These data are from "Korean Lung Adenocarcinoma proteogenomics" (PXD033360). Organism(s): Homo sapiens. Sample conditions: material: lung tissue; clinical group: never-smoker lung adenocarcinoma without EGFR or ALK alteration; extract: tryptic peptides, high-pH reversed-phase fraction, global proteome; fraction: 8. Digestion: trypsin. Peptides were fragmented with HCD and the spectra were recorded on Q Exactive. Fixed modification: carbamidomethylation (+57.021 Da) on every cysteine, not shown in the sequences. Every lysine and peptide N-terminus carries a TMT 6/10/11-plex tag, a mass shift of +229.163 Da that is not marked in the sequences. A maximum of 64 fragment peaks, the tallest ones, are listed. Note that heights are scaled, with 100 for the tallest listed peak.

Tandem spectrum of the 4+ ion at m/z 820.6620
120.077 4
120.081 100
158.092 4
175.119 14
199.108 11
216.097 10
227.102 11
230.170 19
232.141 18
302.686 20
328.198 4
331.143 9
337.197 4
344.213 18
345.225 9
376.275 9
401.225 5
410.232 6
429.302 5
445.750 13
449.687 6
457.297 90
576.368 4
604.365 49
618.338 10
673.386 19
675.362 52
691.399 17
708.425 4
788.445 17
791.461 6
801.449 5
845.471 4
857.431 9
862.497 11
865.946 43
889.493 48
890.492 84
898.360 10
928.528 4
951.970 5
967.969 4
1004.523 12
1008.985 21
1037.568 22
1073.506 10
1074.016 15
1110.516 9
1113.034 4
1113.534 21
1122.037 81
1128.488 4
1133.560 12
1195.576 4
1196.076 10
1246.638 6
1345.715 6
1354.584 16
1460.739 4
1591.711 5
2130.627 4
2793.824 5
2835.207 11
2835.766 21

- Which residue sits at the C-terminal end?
  Arginine, i.e. R.

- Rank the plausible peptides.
  NLFSQAFPENGDNRDVIEDTLGCLLGR (confidence 99%)

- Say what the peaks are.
  imm F = 120.081; b2 = 457.297; b6 = 890.492; y20^2+ = 1122.037; y6 = 675.362; b3 = 604.365; y8 = 889.493; y15^2+ = 865.946; b7 = 1037.568; y18^2+ = 1008.985; y20-NH3^2+ = 1113.534; cleaved tag = 230.170; b4-H2O = 673.386; b1 = 344.213; y2 = 232.141; y7 = 788.445; b4 = 691.399; y19^2+ isotope = 1074.016; y1 = 175.119; y9 = 1004.523; y10 = 1133.560; a6 = 862.497; internal PE-CO = 199.108; internal PE = 227.102; y5 = 618.338; internal SQ = 216.097; b19^2+ = 1196.076; y19^2+ = 1073.506; y3 = 345.225; internal LGC = 331.143; y15-NH3^2+ = 857.431; y11 = 1246.638; y12 = 1345.715; a2 = 429.302; y17^2+ = 951.970; b5-H2O = 801.449; b15^2+ = 967.969; y20-H2O^2+ = 1113.034; y3-NH3 = 328.198; y21^2+ = 1195.576; a3 = 576.368; y1-NH3 = 158.092; y13 = 1460.739

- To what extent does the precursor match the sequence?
  The calculated m/z comes out at 820.6621, for an error of -0.1 ppm.